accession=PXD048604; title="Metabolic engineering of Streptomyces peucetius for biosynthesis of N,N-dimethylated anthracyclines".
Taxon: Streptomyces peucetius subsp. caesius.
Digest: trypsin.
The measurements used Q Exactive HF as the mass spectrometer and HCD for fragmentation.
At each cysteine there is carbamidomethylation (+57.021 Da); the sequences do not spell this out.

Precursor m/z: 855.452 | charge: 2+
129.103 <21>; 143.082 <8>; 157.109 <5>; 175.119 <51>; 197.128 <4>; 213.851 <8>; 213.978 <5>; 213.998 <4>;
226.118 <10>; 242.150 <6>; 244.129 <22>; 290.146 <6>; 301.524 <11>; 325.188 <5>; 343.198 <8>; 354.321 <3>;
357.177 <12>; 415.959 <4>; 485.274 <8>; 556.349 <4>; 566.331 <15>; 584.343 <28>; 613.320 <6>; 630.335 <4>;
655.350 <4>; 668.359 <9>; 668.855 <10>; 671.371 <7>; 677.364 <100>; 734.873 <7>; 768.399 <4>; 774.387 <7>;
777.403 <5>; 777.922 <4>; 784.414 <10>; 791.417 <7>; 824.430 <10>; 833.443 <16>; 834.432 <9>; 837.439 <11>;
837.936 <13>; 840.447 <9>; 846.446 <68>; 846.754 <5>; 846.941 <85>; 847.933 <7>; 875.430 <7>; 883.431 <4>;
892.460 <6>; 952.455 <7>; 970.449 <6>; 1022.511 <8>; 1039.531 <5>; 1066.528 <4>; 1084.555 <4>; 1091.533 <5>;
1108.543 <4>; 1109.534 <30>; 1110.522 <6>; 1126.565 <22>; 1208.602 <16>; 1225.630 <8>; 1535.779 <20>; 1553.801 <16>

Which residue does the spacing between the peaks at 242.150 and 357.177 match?
Observed difference: 115.027. Matching residue: aspartate (D). Residue mass: 115.027.

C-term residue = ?
Arginine, symbol R.

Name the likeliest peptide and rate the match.
AAVDKVSFTGSSATGRR
Probability correct: 0.99

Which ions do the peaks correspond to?
175.119 is y1 | 791.417 is y8 | 892.460 is y9 | 1039.531 is y10 | 1126.565 is y11 | 1225.630 is y12 | 613.320 is y12 2+ | 677.364 is y13 2+ | 734.873 is y14 2+ | 784.414 is y15 2+ | 143.082 is b2 | 242.150 is b3 | 357.177 is b4 | 485.274 is b5 | 584.343 is b6 | 671.371 is b7 | 1535.779 is b16 | 768.399 is b16 2+ | 157.109 is y1-H2O | 630.335 is y6-NH3 | 774.387 is y8-NH3 | 875.430 is y9-NH3 | 1022.511 is y10-NH3 | 1108.543 is y11-H2O | 1109.534 is y11-NH3 | 1208.602 is y12-NH3 | 668.359 is y13-H2O 2+ | 668.855 is y13-NH3 2+ | 566.331 is b6-H2O | 556.349 is a6 | 846.446 is parent-H2O 2+ | 846.941 is parent-NH3 2+ | 244.129 is internal-DK | 343.198 is internal-VDK

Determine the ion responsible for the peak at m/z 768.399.
The peak at m/z 768.399 is b16 2+: the first 16 residues (AAVDKVSFTGSSATGR), charge 2+.

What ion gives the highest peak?
At m/z 677.364: y13 2+, corresponding to the last 13 residues (KVSFTGSSATGRR), charge 2+.

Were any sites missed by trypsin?
Missed cleavage count: 2; located after K5 and R16.

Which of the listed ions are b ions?
b2, b3, b4, b5, b6, b7 and b16.